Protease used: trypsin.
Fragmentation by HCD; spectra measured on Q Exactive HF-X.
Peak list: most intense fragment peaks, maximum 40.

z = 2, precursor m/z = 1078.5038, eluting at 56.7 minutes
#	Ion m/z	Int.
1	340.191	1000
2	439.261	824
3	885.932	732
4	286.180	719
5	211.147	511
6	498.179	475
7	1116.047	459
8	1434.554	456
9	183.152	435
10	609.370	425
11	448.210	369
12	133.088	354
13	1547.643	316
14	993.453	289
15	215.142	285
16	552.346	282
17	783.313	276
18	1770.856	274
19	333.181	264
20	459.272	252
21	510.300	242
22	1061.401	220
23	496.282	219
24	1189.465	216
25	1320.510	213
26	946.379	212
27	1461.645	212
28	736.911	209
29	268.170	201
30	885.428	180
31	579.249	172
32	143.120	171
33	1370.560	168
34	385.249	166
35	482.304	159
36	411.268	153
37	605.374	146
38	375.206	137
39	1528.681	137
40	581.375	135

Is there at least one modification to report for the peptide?
Yes, it carries oxidation on M14 and deamidation on N16.

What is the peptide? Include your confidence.
GIPLEVINMQDYGM(ox)MN(deam)GEK
Estimated confidence: probable
Other possibilities: GIPLEVINMQDYGMM(ox)N(deam)GEK (unlikely)

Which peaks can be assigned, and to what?
a2 = 143.120, b3 = 268.170, y3 = 333.181, int. PLE = 340.191, int. PLEV = 439.261, y4 = 448.210, a5 = 482.304, b5 = 510.300, int. PLEVI = 552.346, y5 = 579.249, a6 = 581.375, b6 = 609.370, y7 = 783.313, y8 = 946.379, y17++ = 993.453, y9 = 1061.401, y10 = 1189.465, y11 = 1320.510, y12-CH4SO = 1370.560, y12 = 1434.554, y13 = 1547.643

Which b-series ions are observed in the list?
b3, b5 and b6.

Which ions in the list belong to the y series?
y3, y4, y5, y7, y8, y9, y10, y11, y12, y13 and y17.

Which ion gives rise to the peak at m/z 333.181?
m/z 333.181 is assigned as y3, that is, the last 3 residues (GEK), charge 1+.